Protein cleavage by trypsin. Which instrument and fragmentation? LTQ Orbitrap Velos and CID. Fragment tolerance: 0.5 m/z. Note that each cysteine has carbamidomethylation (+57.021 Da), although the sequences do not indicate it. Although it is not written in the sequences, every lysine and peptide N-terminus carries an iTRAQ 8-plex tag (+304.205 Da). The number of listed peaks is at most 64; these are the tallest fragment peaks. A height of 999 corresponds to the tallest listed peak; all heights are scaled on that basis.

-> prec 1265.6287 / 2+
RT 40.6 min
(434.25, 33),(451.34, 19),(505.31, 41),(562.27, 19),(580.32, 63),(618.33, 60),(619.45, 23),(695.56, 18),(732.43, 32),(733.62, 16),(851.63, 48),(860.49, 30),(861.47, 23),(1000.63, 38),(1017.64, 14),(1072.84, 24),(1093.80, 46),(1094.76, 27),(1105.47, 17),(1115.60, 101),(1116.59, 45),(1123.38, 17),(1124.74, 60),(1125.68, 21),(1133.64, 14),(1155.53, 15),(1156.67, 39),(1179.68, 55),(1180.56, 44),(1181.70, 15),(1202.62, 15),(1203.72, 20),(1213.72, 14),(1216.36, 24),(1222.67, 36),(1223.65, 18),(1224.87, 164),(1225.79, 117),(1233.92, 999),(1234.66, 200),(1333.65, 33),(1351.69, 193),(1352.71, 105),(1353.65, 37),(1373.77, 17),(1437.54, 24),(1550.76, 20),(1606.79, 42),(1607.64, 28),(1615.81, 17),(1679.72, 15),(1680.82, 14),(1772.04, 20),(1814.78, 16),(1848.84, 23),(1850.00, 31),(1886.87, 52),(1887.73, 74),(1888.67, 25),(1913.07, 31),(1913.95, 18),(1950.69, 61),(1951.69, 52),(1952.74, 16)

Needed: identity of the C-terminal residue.
Lysine, i.e. K.

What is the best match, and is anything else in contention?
{"EAINQGM[+15.9949]DEELERDEK": 0.99}

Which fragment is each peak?
y1 451.34, b2 505.31, y2 580.32, b3 618.33, b3 M+1 619.45, b4 732.43, b4 M+1 733.62, y4 851.63, b5 860.49, y6 1093.80, y6 M+1 1094.76, b8 1179.68, b8 M+1 1180.56, y7 1222.67, y7 M+1 1223.65, y8-H2O 1333.65, y8 1351.69, y8 M+1 1352.71, b10 1437.54, b11 1550.76, y13 1913.07, y13 M+1 1913.95

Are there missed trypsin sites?
Number missed: 1, directly after R13.